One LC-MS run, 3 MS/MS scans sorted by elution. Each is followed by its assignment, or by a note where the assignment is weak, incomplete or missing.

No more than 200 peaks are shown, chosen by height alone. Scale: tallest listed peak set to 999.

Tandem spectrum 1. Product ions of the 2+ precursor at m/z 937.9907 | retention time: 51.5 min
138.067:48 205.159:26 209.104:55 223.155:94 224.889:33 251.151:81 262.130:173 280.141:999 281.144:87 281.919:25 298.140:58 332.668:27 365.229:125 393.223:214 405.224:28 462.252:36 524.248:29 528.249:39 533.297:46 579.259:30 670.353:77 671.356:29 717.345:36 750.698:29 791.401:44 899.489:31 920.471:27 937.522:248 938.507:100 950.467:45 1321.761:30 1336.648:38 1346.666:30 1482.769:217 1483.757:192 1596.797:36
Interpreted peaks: y4 (462.252) | y5 +A (533.297) | y6 +H (670.353) | y14 (1482.769) | b3 +AAH (280.141) | b4 +L (393.223) | b3-H2O (262.130) | b9-H2O (920.471) | a4 (365.229) | int AH (209.104) | int HL-CO (223.155) | int HL (251.151) | int PAE (298.140) | int PAVH (405.224) | b3 isotope (281.144) | y6 isotope (671.356)
Interpretation: AAHLPAEFTPAVHASLDK, probability 90%

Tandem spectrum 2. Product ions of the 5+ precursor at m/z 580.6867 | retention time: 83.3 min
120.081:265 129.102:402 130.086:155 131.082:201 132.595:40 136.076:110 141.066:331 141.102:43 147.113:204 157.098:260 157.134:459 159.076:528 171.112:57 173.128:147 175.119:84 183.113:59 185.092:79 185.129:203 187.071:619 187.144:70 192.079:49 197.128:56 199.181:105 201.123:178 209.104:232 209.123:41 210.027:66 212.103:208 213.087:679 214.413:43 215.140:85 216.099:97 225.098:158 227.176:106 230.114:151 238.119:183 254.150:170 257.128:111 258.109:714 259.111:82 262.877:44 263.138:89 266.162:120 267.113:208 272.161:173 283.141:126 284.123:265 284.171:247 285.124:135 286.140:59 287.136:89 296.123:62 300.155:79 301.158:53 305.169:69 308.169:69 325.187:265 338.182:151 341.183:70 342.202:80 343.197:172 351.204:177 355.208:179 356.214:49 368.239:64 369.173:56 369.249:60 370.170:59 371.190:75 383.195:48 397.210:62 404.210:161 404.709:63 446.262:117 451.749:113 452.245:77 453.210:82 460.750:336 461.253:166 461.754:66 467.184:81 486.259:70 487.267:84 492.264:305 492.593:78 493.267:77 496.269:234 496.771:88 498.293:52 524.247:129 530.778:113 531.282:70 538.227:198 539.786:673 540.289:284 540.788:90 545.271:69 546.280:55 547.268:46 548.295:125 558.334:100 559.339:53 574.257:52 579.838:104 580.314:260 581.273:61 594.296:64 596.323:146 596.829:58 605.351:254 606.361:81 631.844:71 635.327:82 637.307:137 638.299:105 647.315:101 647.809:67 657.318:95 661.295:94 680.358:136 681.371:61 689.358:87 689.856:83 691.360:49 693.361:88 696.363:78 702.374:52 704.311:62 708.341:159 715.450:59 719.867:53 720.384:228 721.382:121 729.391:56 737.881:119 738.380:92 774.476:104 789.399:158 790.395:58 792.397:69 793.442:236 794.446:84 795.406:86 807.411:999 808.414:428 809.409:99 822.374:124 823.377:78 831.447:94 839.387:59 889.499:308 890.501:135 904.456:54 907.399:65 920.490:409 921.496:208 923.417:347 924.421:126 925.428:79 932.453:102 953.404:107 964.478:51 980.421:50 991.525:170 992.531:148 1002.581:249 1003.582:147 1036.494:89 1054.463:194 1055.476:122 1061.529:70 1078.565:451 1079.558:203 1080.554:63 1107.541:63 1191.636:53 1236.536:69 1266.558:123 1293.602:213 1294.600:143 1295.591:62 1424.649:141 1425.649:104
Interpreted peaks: no ion series assigned
Interpretation: unidentified

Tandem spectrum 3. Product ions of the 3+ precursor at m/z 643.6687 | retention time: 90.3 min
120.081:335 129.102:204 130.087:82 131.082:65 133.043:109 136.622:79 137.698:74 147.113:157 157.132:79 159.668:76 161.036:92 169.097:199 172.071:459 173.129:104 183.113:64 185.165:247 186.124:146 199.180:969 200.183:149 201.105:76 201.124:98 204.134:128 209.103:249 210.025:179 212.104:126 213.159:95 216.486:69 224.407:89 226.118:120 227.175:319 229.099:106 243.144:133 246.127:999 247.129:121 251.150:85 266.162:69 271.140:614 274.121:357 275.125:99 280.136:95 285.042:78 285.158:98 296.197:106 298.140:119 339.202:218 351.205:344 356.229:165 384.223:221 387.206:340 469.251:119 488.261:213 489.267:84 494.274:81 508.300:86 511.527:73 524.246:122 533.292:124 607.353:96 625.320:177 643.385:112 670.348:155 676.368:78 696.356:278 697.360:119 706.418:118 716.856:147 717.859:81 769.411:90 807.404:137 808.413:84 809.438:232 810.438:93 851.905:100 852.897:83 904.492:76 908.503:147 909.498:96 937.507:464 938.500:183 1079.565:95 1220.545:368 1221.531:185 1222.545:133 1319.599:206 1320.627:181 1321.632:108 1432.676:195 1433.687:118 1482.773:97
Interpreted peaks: y1 +K (147.113) | b2 +C[Carbamidomethyl]I (274.121) | b3 +L (387.206) | b12 (1320.627) | y1-H2O (129.102) | y1-NH3 (130.087) | b6-H2O (670.348) | a1 (133.043) | a2 (246.127) | imm. F (120.081) | a2 isotope (247.129) | b2 isotope (275.125) | b12 isotope (1321.632)
Interpretation: C[Carbamidomethyl]ILLTSELGFDAAINYK as its M+1 isotope, probability 40%

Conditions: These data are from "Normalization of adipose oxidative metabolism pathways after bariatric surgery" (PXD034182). Material from Homo sapiens was analysed. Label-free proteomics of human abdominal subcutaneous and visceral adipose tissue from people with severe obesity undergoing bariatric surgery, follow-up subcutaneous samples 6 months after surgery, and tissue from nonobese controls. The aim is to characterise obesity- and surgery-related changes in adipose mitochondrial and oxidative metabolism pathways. Recorded for this sample: material: subcutaneous abdominal adipose tissue; clinical group: morbid obesity; time: baseline (at surgery). Protein digestion was performed with trypsin. Instrument and fragmentation method: Q Exactive HF, HCD.